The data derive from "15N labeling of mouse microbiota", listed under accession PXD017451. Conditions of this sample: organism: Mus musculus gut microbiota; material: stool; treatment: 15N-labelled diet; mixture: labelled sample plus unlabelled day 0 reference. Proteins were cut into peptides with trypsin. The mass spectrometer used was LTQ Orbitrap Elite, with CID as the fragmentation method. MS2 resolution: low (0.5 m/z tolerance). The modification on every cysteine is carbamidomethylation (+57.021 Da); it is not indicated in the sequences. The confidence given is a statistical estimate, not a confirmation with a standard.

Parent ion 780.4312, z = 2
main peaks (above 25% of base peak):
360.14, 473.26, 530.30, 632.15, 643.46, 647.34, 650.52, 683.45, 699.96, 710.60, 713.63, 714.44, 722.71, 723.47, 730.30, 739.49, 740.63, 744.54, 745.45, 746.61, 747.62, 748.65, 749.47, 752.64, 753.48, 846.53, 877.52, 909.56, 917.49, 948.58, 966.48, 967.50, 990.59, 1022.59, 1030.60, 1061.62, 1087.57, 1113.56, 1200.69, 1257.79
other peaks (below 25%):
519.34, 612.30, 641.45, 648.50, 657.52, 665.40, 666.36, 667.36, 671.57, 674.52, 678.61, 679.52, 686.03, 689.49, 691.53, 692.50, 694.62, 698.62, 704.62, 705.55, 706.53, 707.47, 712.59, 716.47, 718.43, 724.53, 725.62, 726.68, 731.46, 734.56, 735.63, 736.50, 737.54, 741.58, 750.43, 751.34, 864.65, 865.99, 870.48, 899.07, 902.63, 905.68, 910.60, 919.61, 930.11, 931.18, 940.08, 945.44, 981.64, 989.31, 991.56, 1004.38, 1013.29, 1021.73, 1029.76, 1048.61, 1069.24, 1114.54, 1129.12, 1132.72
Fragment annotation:
  877.52 y9
  530.30 y6
  714.44 y8
  948.58 y10
  1030.60 b10
  1200.69 b12
  643.46 y7
  1061.62 y11
  1087.57 b11
  1257.79 b13
  360.14 y4
  917.49 b9
  846.53 b8
  683.45 b7
  473.26 y5
  666.36 b7-NH3
  1132.72 y12
  612.30 b6
  665.40 b7-H2O
Proposed peptide: AQDIALAYALGIGGAR
Confidence in the match: 99%
Alternative assignments: none close
Theoretical neutral mass: 1558.8467 Da
Precursor error: +0.7 ppm
Matched intensity: 33%
Cleavages seen: 10 of 15
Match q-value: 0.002
Measured neutral mass: 1558.848 Da
Stretches of unproven order: A1-I4, G14-R16